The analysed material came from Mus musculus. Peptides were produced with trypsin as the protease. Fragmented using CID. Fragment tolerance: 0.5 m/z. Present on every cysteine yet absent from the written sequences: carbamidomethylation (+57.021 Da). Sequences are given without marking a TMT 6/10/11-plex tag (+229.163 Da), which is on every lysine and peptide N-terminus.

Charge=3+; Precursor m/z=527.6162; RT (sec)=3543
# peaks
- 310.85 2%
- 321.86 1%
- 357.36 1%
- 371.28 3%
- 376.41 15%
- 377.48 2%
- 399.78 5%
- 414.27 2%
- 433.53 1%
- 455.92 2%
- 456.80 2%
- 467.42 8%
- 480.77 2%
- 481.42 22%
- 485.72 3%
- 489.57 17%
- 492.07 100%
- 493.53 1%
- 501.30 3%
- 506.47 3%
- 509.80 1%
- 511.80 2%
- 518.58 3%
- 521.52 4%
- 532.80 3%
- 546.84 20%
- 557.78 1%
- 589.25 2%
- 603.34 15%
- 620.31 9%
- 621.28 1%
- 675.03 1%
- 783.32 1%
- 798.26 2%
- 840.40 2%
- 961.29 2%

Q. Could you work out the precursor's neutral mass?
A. In daltons, 1579.827, from (m/z − 1.00728) × 3.

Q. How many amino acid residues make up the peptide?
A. It has 9 residues.

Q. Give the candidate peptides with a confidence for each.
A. HDCVGYMLK (0.99)

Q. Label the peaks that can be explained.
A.
  371.28 b4++
  376.41 y1
  377.48 y1 M+1
  399.78 b5++
  481.42 b6++
  489.57 y2
  521.52 parent-H2O+++
  546.84 b7++
  603.34 b8++ or y3-NH3
  620.31 y3
  621.28 y3 M+1
  798.26 b5
  840.40 y5

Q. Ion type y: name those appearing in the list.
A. y1, y2, y3 and y5.

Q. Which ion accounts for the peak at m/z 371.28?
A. The signal at m/z 371.28 is annotated b4++: the first 4 residues (HDCV), charge 2+.